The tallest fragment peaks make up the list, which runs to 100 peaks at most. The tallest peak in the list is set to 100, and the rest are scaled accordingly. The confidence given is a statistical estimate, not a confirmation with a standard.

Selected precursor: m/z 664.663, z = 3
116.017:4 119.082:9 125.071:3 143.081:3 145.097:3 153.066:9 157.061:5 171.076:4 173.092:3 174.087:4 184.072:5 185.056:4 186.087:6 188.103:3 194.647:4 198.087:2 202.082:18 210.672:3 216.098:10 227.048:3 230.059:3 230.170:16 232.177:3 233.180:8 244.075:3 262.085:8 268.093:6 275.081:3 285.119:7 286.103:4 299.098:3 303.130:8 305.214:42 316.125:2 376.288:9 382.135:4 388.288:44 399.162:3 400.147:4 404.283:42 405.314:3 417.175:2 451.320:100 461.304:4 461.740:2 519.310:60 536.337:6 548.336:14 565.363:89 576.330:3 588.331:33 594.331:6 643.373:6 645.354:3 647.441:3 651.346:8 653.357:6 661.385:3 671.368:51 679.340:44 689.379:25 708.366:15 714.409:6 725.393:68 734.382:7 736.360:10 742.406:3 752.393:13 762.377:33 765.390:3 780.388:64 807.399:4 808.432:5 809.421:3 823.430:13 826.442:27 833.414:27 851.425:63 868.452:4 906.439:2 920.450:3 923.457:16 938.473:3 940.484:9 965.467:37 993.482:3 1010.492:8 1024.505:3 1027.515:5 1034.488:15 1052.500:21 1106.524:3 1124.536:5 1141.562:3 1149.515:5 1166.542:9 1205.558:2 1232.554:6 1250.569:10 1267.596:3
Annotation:
y1	451.32
y2	565.36
y3	725.39
b4	780.39
b5	851.43
b2	519.31
b3	679.34
intact tag	305.21
b1	404.28
b6	965.47
b4-H2O	762.38
y4	826.44
b5-H2O	833.41
b7	1052.50
internal NS	202.08
y5-NH3	923.46
y3-NH3	708.37
b7-H2O	1034.49
y2-NH3	548.34
a4	752.39
a5	823.43
b9-NH3	1250.57
internal NT	216.10
b8	1166.54
a1	376.29
y5	940.48
internal SNT	303.13
y6-NH3	1010.49
internal C(+57.02)T	262.09
a3	651.35
internal SNT-H2O	285.12
internal AN	186.09
y6	1027.52
internal NS-H2O	184.07
b8-NH3	1149.52
y4-H2O	808.43
y7-NH3	1124.54
internal NS-CO	174.09
a7	1024.51
b9	1267.60
internal TA-CO	145.10
internal C(+57.02)T-H2O	244.08
internal C(+57.02)N	275.08
internal TA	173.09
internal NT-CO	188.10
y4-NH3	809.42
y7	1141.56
internal NT-H2O	198.09
y5-H2O++	461.74
internal NSNT	417.18
internal NSN	316.13
Possible identities:
- (+304.21)-VDC(+57.02)TANSNTC(+57.02)NK(+304.21), probability 99%
Modified residues: a TMTpro tag on the N-terminus, carbamidomethylation on C3, carbamidomethylation on C10 and a TMTpro tag on K12; Formula: C67[13C]14H136N20[15N]4O29S2; Monoisotopic mass: 1990.9698 Da; Share of listed intensity explained: 73%; Bond coverage: 11 of 11; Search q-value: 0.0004; Protein: Protein disulfide-isomerase (PDIA3, A0A9F5MXB5); Protein positions: 46-57; Species: Python bivittatus; Observed mass: 1990.967 Da; Residues whose order the peaks leave open: none

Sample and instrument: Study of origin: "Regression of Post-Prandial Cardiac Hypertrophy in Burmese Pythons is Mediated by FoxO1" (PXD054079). The sample material stems from Python bivittatus. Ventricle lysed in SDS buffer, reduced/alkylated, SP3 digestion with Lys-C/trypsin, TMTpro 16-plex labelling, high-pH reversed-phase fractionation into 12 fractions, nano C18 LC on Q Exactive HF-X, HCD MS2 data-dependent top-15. Recorded for this sample: material: heart ventricle tissue; mixed: pooled feeding timepoints (TMT multiplex). The protease here was trypsin. For these measurements the instrument was Q Exactive HF-X. Fragments with a clear isotope pattern were recalculated as singly charged ions.